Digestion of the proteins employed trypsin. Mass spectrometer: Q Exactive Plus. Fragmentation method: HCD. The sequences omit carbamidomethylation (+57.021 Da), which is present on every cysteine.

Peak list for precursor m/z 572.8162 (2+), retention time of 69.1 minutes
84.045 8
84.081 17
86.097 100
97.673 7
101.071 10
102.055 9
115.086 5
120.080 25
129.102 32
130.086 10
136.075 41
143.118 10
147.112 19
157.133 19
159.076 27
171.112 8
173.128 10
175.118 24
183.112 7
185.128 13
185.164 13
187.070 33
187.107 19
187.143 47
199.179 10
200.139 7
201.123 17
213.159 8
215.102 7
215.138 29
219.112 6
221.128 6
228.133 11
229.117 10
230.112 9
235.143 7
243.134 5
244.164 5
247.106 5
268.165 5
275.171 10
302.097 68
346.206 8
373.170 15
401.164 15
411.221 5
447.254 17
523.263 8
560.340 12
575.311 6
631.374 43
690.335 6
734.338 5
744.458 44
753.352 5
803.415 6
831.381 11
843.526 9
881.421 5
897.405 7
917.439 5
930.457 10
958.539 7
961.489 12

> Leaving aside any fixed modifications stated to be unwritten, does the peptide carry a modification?
Nope.

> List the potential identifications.
- DADVIAITAGAK: 0.99

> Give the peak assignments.
147.11: y1; 275.17: y3; 346.21: y4; 447.25: y5; 560.34: y6; 631.37: y7; 744.46: y8; 843.53: y9; 187.07: b2; 302.10: b3; 401.16: b4; 129.10: y1-H2O; 130.09: y1-NH3; 200.14: y2-H2O; 201.12: y2-NH3; 159.08: a2; 373.17: a4; 157.13: internal IA-CO; 185.13: internal IA; 185.16: internal VI-CO; 187.11: internal DV-CO; 187.14: internal IT-CO; 213.16: internal VI; 215.10: internal DV; 215.14: internal IT; 230.11: internal TAG; 84.08: K-NH3 immonium; 86.10: L/I immonium

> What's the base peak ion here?
m/z 86.097: L/I immonium, the immonium ion of leucine or isoleucine.